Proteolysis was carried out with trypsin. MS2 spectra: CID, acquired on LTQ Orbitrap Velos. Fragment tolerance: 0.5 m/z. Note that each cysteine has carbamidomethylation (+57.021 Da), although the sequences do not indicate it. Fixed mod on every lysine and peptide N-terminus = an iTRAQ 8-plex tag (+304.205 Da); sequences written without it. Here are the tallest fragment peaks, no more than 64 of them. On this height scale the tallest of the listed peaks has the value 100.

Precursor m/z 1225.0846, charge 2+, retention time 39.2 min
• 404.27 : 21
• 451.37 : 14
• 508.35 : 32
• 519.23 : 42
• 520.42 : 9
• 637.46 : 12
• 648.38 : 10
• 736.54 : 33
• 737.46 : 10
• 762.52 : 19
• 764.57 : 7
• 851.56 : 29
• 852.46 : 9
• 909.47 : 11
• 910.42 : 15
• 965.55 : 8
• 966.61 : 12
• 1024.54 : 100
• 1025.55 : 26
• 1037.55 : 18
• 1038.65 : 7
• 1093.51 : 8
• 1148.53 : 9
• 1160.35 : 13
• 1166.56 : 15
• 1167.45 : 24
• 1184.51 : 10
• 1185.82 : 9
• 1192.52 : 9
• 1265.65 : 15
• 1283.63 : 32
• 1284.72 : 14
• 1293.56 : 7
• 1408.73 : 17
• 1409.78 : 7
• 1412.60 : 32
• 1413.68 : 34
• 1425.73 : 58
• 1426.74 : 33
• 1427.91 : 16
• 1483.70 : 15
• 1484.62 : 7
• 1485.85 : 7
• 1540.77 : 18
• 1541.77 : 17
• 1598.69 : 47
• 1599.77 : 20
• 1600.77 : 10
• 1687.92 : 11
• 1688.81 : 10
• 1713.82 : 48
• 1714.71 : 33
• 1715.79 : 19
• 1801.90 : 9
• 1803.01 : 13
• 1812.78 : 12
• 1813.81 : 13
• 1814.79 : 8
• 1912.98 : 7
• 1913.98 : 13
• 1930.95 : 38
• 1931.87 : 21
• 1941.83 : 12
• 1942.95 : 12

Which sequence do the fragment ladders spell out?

Precursor record: m/z 1225.0846 | charge 2+ | neutral mass 2448.155 Da.

The y series is read from the C-terminus and starts from water plus a proton (19.018):
y1 451.37: +432.35 = K(+304.21)
y2 508.35: +56.98 = G
y3 637.46: +129.11 = E
y4 736.54: +99.08 = V
y5 851.56: +115.02 = D
y6 966.61: +115.05 = D
y7 1037.55: +70.94 = A
y? 1425.73: +388.18 = a gap of unknown composition
y? 1540.77: +115.04 = D
y? 1687.92: +147.15 = F
y? 1801.90: +113.98 = N
y? 1930.95: +129.05 = E
From the last y ion up to MH+: 518.21 = possibly D + V, or L/I + T, after taking off the terminal +304.21 (order not shown)

b ions read from the N-terminal end; the starting point is a proton (1.007):
b1 404.27: +403.26 = V with the terminal +304.21
b2 519.23: +114.96 = D
b3 648.38: +129.15 = E
b4 762.52: +114.14 = N
b5 909.47: +146.95 = F
b6 1024.54: +115.07 = D
b7 1184.51: +159.97 = C(+57.02)
b8 1283.63: +99.12 = V
b9 1412.60: +128.97 = E
b10 1483.70: +71.10 = A
b11 1598.69: +114.99 = D
b12 1713.82: +115.13 = D
b13 1812.78: +98.96 = V
b14 1941.83: +129.05 = E
Beyond the last b ion, up to the whole peptide (MH+, less water): 489.32 = possibly G + K(+304.21) (order not shown)

So the match is VDENFDCVEADDVEGK, and its mass works out to 2448.158 Da.

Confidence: confident
Peak labels: 1024.54 (b6), 1425.73 (y10), 1713.82 (b12), 1598.69 (b11), 519.23 (b2), 1930.95 (y14), 1413.68 (b9 isotope), 1426.74 (y10 isotope), 736.54 (y4), 1714.71 (b12 isotope), 1283.63 (b8), 508.35 (y2), 1412.60 (b9), 851.56 (y5), 1025.55 (b6 isotope), 1167.45 (b7-NH3), 404.27 (b1), 1931.87 (y14 isotope), 1599.77 (b11 isotope), 762.52 (b4), 1540.77 (y11), 1037.55 (y7), 1408.73 (y10-NH3), 1541.77 (y11 isotope), 1483.70 (b10), 1265.65 (y9 or b8-H2O), 1166.56 (b7-H2O or y8), 1284.72 (b8 isotope), 451.37 (y1), 1913.98 (y14-NH3 or a14), 1813.81 (b13 isotope), 1942.95 (b14 isotope), 966.61 (y6), 637.46 (y3), 1812.78 (b13), 1941.83 (b14), 1687.92 (y12), 909.47 (b5), 1184.51 (b7), 648.38 (b3), 1688.81 (y12 isotope), 737.46 (y4 isotope), 520.42 (b2 isotope), 852.46 (y5 isotope), 1801.90 (y13), 1148.53 (y8-H2O), 1038.65 (y7 isotope), 1409.78 (y10-NH3 isotope), 1912.98 (y14-H2O), 1484.62 (b10 isotope)